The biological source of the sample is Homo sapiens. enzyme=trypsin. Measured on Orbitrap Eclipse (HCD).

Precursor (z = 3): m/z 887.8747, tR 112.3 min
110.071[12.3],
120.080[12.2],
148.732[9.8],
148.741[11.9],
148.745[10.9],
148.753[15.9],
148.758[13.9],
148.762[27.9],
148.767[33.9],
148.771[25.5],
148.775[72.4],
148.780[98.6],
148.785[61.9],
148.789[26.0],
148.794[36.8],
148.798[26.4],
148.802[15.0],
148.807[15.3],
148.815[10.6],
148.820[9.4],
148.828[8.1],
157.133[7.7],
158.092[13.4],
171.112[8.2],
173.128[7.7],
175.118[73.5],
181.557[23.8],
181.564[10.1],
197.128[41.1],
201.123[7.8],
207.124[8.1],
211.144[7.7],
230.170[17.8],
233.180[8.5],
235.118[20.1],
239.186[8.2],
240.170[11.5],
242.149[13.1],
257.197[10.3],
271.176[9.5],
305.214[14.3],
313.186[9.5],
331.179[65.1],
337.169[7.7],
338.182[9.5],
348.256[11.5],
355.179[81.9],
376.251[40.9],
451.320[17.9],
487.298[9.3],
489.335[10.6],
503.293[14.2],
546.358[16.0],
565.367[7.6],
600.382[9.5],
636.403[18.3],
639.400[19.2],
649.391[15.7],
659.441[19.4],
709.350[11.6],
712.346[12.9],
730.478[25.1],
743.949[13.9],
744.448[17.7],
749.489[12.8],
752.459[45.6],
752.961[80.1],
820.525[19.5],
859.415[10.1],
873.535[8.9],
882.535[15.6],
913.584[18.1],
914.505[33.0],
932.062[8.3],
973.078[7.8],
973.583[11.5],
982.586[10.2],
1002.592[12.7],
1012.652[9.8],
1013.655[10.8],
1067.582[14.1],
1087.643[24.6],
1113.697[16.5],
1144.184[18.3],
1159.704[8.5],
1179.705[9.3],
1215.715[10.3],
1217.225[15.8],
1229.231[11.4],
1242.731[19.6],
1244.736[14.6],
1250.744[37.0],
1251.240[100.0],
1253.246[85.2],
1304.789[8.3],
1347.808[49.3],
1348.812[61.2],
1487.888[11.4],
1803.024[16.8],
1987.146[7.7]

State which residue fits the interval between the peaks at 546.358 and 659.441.
With a residue mass of 113.084, leucine or isoleucine (L/I) matches the gap of 113.083.

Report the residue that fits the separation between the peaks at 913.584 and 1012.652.
A difference of 99.068 is observed; it matches valine (V), residue mass 99.068.

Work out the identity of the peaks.
  752.961 y13^2+ 13C
  175.118 y1
  1348.812 y12 13C
  1347.808 y12
  752.459 y13^2+
  376.251 b1
  730.478 b5
  659.441 b4
  913.584 y8
  744.448 y13-NH3^2+ 13C
  1113.697 y10
  546.358 b3
  649.391 b10-NH3^2+
  305.214 whole tag
  743.949 y13-NH3^2+
  158.092 y1-NH3
  242.149 int. GLA
  110.071 immonium H
  348.256 a1
  973.583 b16-H2O^2+ 13C
  1013.655 y9 13C
  489.335 b2
  1012.652 y9
  338.182 int. HTV
  271.176 y2-NH3
  600.382 y5
  313.186 int. IQA
  487.298 y4
  973.078 b16-H2O^2+

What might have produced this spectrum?
(tmtpro)-ALGLAISLDRPHTVLTVIQAIR
Estimated confidence: very strong